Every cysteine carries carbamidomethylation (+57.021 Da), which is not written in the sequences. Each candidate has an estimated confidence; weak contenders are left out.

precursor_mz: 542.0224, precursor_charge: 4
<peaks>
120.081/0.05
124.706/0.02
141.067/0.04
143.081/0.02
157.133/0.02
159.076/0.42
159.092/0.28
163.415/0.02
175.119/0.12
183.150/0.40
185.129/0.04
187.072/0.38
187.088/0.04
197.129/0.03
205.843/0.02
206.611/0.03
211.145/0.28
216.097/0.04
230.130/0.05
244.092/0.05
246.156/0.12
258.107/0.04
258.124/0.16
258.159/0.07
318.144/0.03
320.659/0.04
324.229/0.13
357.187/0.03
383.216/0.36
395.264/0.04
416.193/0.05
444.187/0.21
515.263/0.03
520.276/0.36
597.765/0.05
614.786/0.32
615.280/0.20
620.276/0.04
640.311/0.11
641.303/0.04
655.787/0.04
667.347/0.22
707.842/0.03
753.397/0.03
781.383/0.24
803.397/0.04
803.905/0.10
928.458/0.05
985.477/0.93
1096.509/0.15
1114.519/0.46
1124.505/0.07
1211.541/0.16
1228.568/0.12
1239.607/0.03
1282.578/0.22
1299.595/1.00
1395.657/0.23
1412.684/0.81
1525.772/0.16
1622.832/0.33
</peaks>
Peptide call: DAAWVPILANEGFNFHHAR, very high, 99%
PTMs: none | Error: +0.1 ppm | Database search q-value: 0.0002 | From protein: Nudix hydrolase 8-like (LOC113492174, A0A7E5VAM1) | Taxon: Trichoplusia ni | Order taken from the database: D1-A2
Interpreted peaks: 120.081 F immonium, 143.081 int(AA), 157.133 int(LA-CO), 159.076 a2, 159.092 W immonium, 175.119 y1, 183.150 int(PI-CO), 185.129 int(LA), 187.072 b2, 197.129 int(VP), 211.145 int(PI), 216.097 int(NE-CO), 230.130 int(AW-CO), 244.092 int(NE), 246.156 y2, 258.107 b3, 258.124 int(AW), 324.229 int(PIL), 383.216 y3, 395.264 int(PILA), 416.193 a4, 444.187 b4, 520.276 y4, 614.786 y10²⁺, 640.311 b6, 641.303 y11-H2O²⁺, 667.347 y5, 753.397 b7, 781.383 y6, 803.397 y14-NH3²⁺, 928.458 y7, 985.477 y8, 1096.509 y9-H2O, 1114.519 y9, 1211.541 y10-NH3, 1228.568 y10, 1282.578 y11-NH3, 1299.595 y11, 1395.657 y12-NH3, 1412.684 y12, 1525.772 y13, 1622.832 y14

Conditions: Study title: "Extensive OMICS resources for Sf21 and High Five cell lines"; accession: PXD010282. Species listed for the study: Spodoptera frugiperda and Trichoplusia ni. Sample details: strain: High Five; material: cells; extract: tryptic peptides, high pH reversed-phase prefractionated; method: MaxQuant Andromeda peak list, HCD FTMS. The sample was digested using trypsin. The peak lists were processed by MaxQuant, which moves fragments of known charge to their 1+ m/z.